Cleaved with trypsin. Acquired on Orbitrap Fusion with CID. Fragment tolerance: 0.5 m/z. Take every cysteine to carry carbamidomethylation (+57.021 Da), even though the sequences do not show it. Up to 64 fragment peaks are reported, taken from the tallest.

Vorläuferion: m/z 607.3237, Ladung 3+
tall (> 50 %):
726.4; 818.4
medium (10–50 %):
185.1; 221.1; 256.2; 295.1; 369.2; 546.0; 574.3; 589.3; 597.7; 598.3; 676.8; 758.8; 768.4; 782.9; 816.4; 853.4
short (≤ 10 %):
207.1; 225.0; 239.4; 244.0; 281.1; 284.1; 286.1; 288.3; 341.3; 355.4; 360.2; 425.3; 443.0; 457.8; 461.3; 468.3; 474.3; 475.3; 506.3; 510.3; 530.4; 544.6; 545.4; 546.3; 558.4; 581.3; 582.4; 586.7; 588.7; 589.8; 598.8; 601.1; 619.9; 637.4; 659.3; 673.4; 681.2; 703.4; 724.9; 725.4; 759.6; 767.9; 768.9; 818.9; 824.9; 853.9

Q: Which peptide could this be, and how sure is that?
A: AIAIVNPTTHEVVNADR - 99%

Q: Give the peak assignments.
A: [(185.1, "b2+"), (256.2, "b3+"), (369.2, "b4+"), (468.3, "b5+"), (475.3, "y4+"), (546.0, "y15+++"), (574.3, "y5+"), (582.4, "b6+"), (619.9, "y11++"), (676.8, "y12++"), (726.4, "y13++"), (782.9, "y14++"), (818.4, "y15++")]

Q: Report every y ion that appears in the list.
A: y4, y5, y11, y12, y13, y14 and y15.

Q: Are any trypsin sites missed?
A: It has none.

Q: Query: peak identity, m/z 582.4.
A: m/z 582.4 is identified as b6+, representing the first 6 residues (AIAIVN), charge 1+.

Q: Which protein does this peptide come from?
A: Eukaryotic translation initiation factor 4 gamma 2 (AB1Y20_001368, A0AB34K842), residues 177 to 193.